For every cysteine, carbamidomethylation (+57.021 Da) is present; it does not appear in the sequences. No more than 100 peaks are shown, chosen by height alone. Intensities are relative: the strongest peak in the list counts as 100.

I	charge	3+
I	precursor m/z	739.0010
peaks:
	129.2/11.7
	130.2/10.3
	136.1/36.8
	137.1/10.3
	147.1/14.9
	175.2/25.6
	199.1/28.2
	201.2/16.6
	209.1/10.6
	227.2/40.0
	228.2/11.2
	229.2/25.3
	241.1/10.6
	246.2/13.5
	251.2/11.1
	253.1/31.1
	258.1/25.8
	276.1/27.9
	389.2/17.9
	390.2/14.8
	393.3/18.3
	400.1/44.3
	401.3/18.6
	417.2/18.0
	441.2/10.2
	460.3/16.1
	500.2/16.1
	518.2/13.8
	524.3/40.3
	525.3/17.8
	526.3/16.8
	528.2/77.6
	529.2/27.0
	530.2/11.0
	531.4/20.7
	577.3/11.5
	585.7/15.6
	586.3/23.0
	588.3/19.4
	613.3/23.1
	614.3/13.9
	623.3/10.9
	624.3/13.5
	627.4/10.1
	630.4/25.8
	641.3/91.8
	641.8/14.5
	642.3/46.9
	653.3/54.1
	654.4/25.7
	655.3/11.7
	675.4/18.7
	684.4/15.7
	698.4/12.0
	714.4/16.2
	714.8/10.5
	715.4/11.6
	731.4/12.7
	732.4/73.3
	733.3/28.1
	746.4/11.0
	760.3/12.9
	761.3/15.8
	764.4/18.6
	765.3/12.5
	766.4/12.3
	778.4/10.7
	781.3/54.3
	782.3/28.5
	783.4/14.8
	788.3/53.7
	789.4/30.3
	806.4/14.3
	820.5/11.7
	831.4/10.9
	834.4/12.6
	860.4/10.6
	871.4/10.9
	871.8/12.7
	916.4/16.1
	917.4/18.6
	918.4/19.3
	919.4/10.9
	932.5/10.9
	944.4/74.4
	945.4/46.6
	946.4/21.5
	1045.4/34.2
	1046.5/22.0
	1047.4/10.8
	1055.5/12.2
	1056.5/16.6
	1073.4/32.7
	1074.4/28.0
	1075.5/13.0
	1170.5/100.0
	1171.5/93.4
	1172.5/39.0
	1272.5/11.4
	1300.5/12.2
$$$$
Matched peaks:
y9 1170.5
y9 iso1 1171.5
b5 641.3
b4 528.2
y7 944.4
y6 781.3
y5 653.3
b6 788.3
y7 iso1 945.4
b3 400.1
y4 524.3
immonium Y 136.1
b8 1045.4
y8 1073.4
b2 253.1
b6 iso1 789.4
y6 iso1 782.3
y8 iso1 1074.4
b4 iso1 529.2
y5 iso1 654.4
y1 175.2
a5 613.3
b8 iso1 1046.5
y3 393.3
y4 iso1 525.3
y11²⁺ 714.4
a4 500.2
b7 916.4
y9²⁺ 585.7
y2 246.2
b5-NH3 624.3
b5-H2O 623.3
b10-H2O²⁺ 627.4
Proposed peptide: DHFQLFQEPEYQEMFAR
Assignment confidence: firm
Could also be: nothing close
Modified residues: none
Chemical formula: C101H139N25O30S
Mass error: -1.3 ppm
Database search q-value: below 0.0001
Source protein: Nitrogenase molybdenum-iron protein beta chain (nifK, O84930)
Protein positions: 10-26
Organism: Trichodesmium erythraeum
Neutral mass: 2213.981 Da

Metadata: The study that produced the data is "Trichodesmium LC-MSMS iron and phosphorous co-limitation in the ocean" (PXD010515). Origin (species): Trichodesmium erythraeum IMS101. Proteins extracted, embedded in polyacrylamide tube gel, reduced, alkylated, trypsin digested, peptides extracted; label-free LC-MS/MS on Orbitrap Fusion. Sample conditions: strain: IMS101. Digestion of the proteins employed trypsin. The instrument used was Orbitrap Fusion. Low-resolution MS/MS; allow 0.5 m/z on fragment masses.